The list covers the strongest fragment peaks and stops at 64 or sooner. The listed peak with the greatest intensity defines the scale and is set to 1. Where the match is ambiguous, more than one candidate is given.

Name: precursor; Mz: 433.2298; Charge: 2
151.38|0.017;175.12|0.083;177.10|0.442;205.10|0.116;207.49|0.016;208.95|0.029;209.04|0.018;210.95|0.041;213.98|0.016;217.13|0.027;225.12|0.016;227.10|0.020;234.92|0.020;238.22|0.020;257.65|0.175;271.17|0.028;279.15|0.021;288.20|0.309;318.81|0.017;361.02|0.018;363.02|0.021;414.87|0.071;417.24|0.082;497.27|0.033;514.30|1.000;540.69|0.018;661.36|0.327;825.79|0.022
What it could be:
#1 FGFELPR 0.65
#2 another sequence or form 0.35
Neutral mass: 864.445 Da
Explained peaks: y1 at 175.12 | a2 at 177.10 | b2 at 205.10 | y4^2+ at 257.65 | y4-NH3 at 497.27 | y4 at 514.30 | y5 at 661.36

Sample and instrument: The analysed material came from Mus musculus. Proteins were proteolysed with trypsin. Spectra were acquired by HCD fragmentation; the instrument was Q Exactive.